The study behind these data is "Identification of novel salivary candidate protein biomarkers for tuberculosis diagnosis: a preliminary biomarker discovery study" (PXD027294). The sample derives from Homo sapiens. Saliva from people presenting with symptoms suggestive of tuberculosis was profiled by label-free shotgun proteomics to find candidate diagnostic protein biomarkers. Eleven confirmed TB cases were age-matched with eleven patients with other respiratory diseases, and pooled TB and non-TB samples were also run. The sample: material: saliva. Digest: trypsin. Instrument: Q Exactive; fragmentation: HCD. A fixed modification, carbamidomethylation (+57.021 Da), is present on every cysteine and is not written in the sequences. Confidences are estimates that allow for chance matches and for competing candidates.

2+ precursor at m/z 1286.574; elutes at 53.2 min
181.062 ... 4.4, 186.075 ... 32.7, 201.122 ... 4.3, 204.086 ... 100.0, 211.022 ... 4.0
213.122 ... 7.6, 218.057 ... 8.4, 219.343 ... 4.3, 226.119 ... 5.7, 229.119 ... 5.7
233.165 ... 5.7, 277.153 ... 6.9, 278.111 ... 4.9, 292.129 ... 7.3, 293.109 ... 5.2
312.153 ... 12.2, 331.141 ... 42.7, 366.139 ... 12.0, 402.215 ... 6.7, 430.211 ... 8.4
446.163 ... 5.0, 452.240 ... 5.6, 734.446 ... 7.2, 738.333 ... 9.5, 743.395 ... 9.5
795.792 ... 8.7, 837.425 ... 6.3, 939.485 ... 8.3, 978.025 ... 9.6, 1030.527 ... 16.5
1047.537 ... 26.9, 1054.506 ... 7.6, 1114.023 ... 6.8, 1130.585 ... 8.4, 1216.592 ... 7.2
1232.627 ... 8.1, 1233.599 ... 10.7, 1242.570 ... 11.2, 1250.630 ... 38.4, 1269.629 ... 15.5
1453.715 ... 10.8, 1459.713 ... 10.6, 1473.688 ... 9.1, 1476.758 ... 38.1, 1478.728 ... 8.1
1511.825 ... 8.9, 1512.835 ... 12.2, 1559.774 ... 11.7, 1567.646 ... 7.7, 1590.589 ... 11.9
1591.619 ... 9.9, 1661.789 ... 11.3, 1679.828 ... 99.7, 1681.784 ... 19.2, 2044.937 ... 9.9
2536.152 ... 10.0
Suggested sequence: CGLVPVLAENYN[Glycan:HexNAc3Hex3]K
Estimated probability: 90%
Next best: none in contention
Modified residues: an N-glycan of composition HexNAc3Hex3 on N12; Intensity explained: 47%; Source protein: Serotransferrin (TF, P02787); Residues: 421-433; Protein's organism: Homo sapiens; Measured neutral mass: 2571.133 Da
Fragment ions:
| m/z | ion |
|---|---|
| 738.333 | y6 |
| 1047.537 | y9 |
| 218.057 | b2 |
| 331.141 | b3 |
| 430.211 | b4 |
| 939.485 | b9 |
| 1216.592 | b11 |
| 402.215 | a4 |
| 186.075 | ox HexNAc-H2O |
| 204.086 | ox HexNAc |
| 366.139 | ox HexHexNAc |
| 1679.828 | Y1 |
| 2044.937 | Y3 |
| 278.111 | int(NY) |